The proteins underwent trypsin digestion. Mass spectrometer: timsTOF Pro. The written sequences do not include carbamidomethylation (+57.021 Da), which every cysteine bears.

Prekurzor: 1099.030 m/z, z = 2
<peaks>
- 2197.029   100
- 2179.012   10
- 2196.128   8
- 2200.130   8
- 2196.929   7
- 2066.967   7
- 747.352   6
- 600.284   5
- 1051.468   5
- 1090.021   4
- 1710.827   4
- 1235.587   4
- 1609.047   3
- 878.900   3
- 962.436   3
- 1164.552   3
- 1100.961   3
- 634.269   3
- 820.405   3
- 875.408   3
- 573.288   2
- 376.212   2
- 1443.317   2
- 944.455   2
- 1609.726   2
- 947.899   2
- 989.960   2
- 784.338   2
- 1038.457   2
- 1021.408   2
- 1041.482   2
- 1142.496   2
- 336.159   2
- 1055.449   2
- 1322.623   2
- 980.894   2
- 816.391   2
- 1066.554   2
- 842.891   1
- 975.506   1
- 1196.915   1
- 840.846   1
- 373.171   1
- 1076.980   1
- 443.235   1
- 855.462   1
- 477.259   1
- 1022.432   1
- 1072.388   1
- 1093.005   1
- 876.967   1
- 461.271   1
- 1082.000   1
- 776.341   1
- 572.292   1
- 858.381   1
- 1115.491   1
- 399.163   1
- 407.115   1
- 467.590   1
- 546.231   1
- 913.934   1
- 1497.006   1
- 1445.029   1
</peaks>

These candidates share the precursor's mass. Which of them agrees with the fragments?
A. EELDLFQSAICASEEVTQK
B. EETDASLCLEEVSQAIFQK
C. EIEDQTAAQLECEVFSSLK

Select A (EELDLFQSAICASEEVTQK). Matched b and y ions by option: 10 for A, 0 for B and 2 for C.

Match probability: 90%
Fragment annotation:
- p, 2197.029
- b6, 747.352
- b5, 600.284
- y9, 1051.468
- y15, 1710.827
- y11, 1235.587
- b8, 962.436
- y10, 1164.552
- y7, 820.405
- b7, 875.408
- y12, 1322.623
- a5, 572.292
- b7-NH3, 858.381